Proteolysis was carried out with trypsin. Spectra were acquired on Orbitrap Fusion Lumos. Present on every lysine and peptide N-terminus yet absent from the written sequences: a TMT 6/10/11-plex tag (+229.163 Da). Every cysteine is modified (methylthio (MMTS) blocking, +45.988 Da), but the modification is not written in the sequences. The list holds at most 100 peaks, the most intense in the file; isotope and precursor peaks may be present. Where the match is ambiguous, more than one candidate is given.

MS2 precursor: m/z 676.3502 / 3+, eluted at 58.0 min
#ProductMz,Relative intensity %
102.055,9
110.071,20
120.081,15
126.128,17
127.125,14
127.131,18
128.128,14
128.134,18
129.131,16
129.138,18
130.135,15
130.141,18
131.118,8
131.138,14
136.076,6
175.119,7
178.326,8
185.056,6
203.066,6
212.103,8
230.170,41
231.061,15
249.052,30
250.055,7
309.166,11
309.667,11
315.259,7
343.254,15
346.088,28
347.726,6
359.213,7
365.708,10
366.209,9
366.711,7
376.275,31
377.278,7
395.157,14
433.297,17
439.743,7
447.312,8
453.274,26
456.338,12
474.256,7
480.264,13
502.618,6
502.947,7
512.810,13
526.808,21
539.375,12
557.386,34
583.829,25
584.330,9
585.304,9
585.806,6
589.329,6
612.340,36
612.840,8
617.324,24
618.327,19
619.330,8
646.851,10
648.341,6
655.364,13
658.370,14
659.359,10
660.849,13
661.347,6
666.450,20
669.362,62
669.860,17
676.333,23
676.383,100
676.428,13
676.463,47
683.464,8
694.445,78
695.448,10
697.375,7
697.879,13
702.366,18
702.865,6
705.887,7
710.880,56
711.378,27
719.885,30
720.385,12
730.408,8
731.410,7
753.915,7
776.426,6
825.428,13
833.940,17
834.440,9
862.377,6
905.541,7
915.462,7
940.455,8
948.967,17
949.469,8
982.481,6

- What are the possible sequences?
  IITHPNFNGNTLDNDI
Confidence in the match: 99%

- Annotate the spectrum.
  343.254: b1, 456.338: b2, 557.386: b3, 694.445: b4, 347.726: b4²⁺, 905.541: b6, 453.274: b6²⁺, 526.808: b7²⁺, 583.829: b8²⁺, 612.340: b9²⁺, 669.362: b10²⁺, 719.885: b11²⁺, 776.426: b12²⁺, 833.940: b13²⁺, 539.375: b3-H2O, 660.849: b10-NH3²⁺, 710.880: b11-H2O²⁺, 825.428: b13-NH3²⁺, 315.259: a1, 666.450: a4, 212.103: int(PN), 110.071: immonium H, 120.081: immonium F, 230.170: tag ion, 126.128: tag reporter, 127.125: tag reporter, 127.131: tag reporter, 128.128: tag reporter, 128.134: tag reporter, 129.131: tag reporter, 129.138: tag reporter, 130.135: tag reporter, 130.141: tag reporter, 131.138: tag reporter, 584.330: b8²⁺ 13C, 612.840: b9²⁺ 13C, 661.347: b10-NH3²⁺ 13C, 669.860: b10²⁺ 13C, 695.448: b4 13C, 711.378: b11-H2O²⁺ 13C, 720.385: b11²⁺ 13C, 834.440: b13²⁺ 13C

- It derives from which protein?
  Trypsin (P00761, Sus scrofa), residues 78 to 93.

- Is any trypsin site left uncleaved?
  No missed sites.

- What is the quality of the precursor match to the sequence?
  Computed m/z 676.3514, giving -1.7 ppm error.